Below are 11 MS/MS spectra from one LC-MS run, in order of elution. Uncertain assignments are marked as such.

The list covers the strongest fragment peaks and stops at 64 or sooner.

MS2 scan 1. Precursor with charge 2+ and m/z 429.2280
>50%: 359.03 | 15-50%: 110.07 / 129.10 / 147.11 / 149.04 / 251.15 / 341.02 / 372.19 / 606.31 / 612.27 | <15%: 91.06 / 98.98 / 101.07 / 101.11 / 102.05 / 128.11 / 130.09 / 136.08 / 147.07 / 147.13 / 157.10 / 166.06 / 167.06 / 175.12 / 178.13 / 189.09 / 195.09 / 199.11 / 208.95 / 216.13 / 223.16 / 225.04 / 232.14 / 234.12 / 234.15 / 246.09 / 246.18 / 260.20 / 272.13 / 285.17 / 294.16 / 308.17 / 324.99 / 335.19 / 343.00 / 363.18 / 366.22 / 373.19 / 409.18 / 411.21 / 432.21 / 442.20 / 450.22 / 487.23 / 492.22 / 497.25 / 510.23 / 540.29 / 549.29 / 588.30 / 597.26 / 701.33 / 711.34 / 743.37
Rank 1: LHGVDTSK isolated at M+1 [0.90]
Marked peaks:
mz,ion
372.19,y7 2+
129.10,y1-H2O
147.11,y1
606.31,y6
251.15,b2
110.07,immonium H
130.09,y1-NH3
223.16,a2
335.19,y3
409.18,HGVD internal
450.22,y4
588.30,y6-H2O
308.17,b3
743.37,y7
294.16,HGV internal
216.13,y2-H2O
363.18,y7-H2O 2+
432.21,y4-H2O
101.11,immonium K
549.29,y5
272.13,GVD internal

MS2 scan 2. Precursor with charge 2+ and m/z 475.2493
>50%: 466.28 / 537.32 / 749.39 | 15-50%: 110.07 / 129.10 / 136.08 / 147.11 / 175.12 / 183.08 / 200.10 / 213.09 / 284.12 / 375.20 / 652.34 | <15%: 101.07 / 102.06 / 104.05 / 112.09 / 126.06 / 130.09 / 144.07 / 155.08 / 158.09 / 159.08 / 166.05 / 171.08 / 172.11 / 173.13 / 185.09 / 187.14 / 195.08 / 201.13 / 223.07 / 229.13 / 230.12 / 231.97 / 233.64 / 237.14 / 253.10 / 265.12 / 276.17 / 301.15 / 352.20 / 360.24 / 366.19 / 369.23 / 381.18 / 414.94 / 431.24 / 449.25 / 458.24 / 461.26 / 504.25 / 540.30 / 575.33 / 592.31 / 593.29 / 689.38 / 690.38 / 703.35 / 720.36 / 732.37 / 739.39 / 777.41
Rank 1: AQPDAPPPR isolated at M+1 [0.99]
Marked peaks:
mz,ion
749.39,y7
537.32,y5
466.28,y4
652.34,y6
183.08,b2-NH3
175.12,y1
200.10,b2
213.09,PD internal
375.20,y7 2+
284.12,PDA internal
101.07,immonium Q
369.23,y3
185.09,PD-CO internal
233.64,y4 2+
449.25,y4-NH3
172.11,a2
158.09,y1-NH3
352.20,y3-NH3
732.37,y7-NH3
366.19,y7-H2O 2+
381.18,PDAP internal
112.09,immonium R-NH3

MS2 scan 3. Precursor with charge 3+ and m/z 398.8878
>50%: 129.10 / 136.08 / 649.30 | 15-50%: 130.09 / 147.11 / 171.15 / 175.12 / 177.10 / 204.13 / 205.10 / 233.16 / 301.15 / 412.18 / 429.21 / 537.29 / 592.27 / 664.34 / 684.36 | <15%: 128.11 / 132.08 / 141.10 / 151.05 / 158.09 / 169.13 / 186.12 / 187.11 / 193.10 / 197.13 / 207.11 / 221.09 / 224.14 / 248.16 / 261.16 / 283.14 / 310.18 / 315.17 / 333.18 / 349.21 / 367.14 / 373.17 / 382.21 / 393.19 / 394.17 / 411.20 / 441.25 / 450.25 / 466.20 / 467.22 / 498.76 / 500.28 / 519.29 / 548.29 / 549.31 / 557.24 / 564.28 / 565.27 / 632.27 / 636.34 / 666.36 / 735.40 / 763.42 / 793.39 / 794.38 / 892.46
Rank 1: VVDGH(+57.02)VVVEGK [0.70]
Marked peaks:
mz,ion
129.10,y1-H2O
147.11,y1
204.13,y2
130.09,y1-NH3
171.15,a2
664.34,b6
498.76,y9 2+
565.27,b5
186.12,y2-H2O
466.20,VDGH(+57.02) internal
315.17,y3-H2O
548.29,y10 2+
441.25,y8 2+
763.42,b7
636.34,a6
367.14,DGH(+57.02) internal
283.14,b5 2+
333.18,y3
382.21,b7 2+
187.11,y2-NH3

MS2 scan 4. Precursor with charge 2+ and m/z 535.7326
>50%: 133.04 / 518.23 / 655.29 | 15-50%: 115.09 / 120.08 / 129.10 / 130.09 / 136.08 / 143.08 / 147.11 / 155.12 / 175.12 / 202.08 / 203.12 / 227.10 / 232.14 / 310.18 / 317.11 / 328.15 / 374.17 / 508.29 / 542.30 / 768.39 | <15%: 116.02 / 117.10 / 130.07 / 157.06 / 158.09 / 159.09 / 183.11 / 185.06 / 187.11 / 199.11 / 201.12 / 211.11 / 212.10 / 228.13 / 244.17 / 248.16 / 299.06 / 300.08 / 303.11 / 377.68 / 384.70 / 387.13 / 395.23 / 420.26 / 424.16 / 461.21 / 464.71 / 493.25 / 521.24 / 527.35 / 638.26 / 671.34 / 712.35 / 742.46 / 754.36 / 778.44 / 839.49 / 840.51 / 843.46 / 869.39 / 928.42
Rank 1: SNDVHGNDGR [0.99]
Marked peaks:
mz,ion
518.23,y5
655.29,y6
232.14,y2
317.11,b3
328.15,y6 2+
202.08,b2
175.12,y1
754.36,y7
300.08,b3-NH3
869.39,y8
424.16,HGND internal
377.68,y7 2+
158.09,y1-NH3
638.26,y6-NH3
185.06,b2-NH3
461.21,y4

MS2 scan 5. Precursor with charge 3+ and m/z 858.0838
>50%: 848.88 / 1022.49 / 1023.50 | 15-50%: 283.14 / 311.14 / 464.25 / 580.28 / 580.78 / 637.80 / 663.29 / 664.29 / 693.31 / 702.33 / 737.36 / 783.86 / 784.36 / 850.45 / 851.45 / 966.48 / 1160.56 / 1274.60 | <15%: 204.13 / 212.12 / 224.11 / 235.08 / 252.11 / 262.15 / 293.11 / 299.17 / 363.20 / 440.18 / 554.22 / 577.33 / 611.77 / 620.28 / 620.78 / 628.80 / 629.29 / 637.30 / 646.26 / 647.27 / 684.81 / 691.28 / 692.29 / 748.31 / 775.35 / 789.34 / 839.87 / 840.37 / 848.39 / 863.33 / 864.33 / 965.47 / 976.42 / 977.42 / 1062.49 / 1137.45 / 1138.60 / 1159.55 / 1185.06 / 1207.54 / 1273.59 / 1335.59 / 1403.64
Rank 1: RD(-18.01)GLALTLSNDVQGDDGRPAYGDGK [0.15] / RDGLALT(-18.01)LSNDVQGDDGRPAYGDGK [0.10] / RDGLALTLS(-18.01)NDVQGDDGRPAYGDGK [0.10]
Marked peaks, assuming the first:
mz,ion
204.13,y2
1207.54,y12
775.35,y15 2+
1185.06,b23 2+
1335.59,y13

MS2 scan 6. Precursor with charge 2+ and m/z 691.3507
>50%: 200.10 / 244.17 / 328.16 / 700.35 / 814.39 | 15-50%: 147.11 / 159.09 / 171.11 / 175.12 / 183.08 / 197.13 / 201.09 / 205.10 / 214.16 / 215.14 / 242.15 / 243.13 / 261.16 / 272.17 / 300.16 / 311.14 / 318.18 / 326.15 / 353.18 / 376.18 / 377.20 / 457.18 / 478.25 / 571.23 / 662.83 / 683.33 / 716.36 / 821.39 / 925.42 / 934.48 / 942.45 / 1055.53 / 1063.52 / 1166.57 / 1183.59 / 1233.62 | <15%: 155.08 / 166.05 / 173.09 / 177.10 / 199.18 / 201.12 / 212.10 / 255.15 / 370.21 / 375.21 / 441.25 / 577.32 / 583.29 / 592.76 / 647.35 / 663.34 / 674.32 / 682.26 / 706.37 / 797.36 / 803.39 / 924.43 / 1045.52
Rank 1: FGLELDEVTTEK isolated at M+1 [0.99]
Marked peaks:
mz,ion
934.48,y8
147.11,y1
205.10,b2
821.39,y7
478.25,y4
1063.52,y9
318.18,b3
377.20,y3
300.16,GLE internal
1233.62,y11
706.37,y6
577.32,y5
803.39,y7-H2O
177.10,a2

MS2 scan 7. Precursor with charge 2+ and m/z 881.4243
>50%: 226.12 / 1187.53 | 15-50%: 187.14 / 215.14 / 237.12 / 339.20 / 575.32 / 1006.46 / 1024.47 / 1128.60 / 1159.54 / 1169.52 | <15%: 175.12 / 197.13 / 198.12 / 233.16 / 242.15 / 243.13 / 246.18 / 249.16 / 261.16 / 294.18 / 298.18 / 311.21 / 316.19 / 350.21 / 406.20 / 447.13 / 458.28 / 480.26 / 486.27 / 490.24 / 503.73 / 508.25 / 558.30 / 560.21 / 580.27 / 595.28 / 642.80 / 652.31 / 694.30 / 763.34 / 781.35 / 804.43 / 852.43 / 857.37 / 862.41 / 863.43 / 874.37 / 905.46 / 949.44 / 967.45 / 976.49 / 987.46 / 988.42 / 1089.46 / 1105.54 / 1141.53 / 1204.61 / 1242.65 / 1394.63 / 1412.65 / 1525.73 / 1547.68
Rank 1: EALGHSGEVSGYPQLFA [0.99]
Marked peaks:
mz,ion
226.12,PQ internal
1187.53,b12
339.20,PQL internal
1024.47,b11
1159.54,a12
575.32,y5
1169.52,b12-H2O
237.12,y2
1006.46,b11-H2O
781.35,b8
198.12,PQ-CO internal
233.16,LF-CO internal
1412.65,b14
261.16,LF internal
508.25,b5
486.27,PQLF internal
763.34,b8-H2O
967.45,b10
595.28,b6
949.44,b10-H2O
862.41,b9-H2O
652.31,b7
558.30,y5-NH3
480.26,a5
1394.63,b14-H2O
490.24,b5-H2O
503.73,b11-H2O 2+
242.15,QL internal
350.21,y3
642.80,b13 2+
1525.73,b15

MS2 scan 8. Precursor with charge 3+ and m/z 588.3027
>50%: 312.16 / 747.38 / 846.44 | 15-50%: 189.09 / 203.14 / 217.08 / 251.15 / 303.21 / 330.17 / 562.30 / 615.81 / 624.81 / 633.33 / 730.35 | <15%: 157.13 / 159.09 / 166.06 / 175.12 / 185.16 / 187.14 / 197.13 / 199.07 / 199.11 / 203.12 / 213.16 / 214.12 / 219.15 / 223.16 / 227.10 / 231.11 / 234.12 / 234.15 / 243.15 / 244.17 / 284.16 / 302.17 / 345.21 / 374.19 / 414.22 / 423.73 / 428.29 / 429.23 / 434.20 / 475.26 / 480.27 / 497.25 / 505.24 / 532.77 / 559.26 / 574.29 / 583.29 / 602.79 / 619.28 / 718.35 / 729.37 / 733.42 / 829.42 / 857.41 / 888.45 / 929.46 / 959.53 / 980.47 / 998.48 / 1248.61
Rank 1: LHYIGHSQGATTFFAL [0.90]
Marked peaks:
mz,ion
251.15,b2
203.14,y2
624.81,b12-H2O 2+
532.77,b10 2+
574.29,b11-H2O 2+
414.22,b3
223.16,a2
497.25,b9 2+
1248.61,b12-H2O
583.29,b11 2+

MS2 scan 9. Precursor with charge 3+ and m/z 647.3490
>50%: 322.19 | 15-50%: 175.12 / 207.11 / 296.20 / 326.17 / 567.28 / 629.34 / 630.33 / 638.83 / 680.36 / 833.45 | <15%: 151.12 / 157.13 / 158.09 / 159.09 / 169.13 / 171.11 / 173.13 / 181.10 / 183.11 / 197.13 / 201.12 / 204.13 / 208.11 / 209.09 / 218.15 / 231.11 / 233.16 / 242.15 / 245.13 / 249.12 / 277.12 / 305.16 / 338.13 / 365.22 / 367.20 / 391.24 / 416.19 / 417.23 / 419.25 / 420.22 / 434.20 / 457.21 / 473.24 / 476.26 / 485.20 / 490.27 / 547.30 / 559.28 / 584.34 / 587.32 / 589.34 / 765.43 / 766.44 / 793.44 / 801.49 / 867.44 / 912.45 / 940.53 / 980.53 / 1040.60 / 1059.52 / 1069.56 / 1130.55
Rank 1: GIAIGN(+0.98)GLSDPVHQLVYGK isolated at M+1 [0.25]
Marked peaks:
mz,ion
680.36,b8-NH3
567.28,b7-NH3
242.15,b3
171.11,b2
367.20,y3
204.13,y2
1040.60,y9

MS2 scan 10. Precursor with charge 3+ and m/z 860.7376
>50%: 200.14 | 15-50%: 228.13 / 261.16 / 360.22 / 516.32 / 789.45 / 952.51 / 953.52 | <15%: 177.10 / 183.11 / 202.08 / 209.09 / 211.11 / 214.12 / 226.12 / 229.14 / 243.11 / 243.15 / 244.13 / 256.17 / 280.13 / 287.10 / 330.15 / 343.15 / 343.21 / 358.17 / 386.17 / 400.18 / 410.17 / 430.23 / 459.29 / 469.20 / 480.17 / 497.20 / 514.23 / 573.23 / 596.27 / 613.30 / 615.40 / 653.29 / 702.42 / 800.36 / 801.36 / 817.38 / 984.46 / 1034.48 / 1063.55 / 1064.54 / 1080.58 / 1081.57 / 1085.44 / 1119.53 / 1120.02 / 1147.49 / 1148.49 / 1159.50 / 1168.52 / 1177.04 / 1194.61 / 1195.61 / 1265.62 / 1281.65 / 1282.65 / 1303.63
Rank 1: NIDGNVGFMDTLSNQYSSVGVVNK with a sodium ion in place of a proton (+21.982 Da) (unlocalised) [0.90]
Marked peaks:
mz,ion
200.14,a2
261.16,y2
360.22,y3
516.32,y5
228.13,b2
789.45,y8
953.52,y9 iso1
952.51,y9
287.10,DGN internal
613.30,b6
702.42,y7
1282.65,y12 iso1
244.13,y2-NH3
1177.04,y22 2+
1281.65,y12
514.23,b5
984.46,y18 2+
596.27,b6-NH3
800.36,b8-NH3
497.20,b5-NH3
243.11,NQ internal
459.29,y4
1195.61,y11 iso1
202.08,SN internal
214.12,NV internal
1194.61,y11
386.17,DGNV internal
1063.55,y10-NH3
243.15,y2-H2O
817.38,b8
1080.58,y10
256.17,VGV internal
211.11,b2-NH3
1119.53,y21 2+
653.29,b7-NH3
400.18,b4
1085.44,b10

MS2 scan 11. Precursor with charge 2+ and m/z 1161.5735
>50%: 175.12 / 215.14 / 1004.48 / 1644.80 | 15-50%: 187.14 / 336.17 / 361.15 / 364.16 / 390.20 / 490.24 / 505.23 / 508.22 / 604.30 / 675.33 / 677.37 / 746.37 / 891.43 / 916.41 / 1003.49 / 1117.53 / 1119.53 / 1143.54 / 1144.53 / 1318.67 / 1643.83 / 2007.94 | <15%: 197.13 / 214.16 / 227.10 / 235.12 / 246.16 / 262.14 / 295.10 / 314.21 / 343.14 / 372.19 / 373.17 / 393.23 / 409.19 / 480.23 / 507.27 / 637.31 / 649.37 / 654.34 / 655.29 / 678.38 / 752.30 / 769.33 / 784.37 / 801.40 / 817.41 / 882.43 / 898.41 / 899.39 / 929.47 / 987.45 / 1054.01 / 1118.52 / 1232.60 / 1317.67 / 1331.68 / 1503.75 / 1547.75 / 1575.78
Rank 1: TLVPEHPTDVLDWAAAVDQDK isolated at M+2 [0.90]
Marked peaks:
mz,ion
1004.48,y9 iso1
215.14,b2
364.16,PEH internal
505.23,y4
187.14,a2
1119.53,y10 iso1
746.37,y7
1003.49,y9
675.33,y6
390.20,y3
336.17,HPT internal
604.30,y5
1318.67,b12 iso1
373.17,y3-NH3
817.41,y8
1118.52,y10
314.21,b3
1503.75,b13
372.19,y3-H2O
262.14,y2
1317.67,b12
197.13,b2-H2O

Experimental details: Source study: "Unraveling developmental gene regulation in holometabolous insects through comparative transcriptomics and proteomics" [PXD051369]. Material from Bombyx mori was analysed. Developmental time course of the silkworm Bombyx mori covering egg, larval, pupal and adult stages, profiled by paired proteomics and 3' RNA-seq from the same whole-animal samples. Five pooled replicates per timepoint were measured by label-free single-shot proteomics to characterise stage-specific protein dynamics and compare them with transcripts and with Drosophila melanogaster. enzyme=trypsin. For these measurements the instrument was Orbitrap Exploris 480 and fragmentation was done by HCD.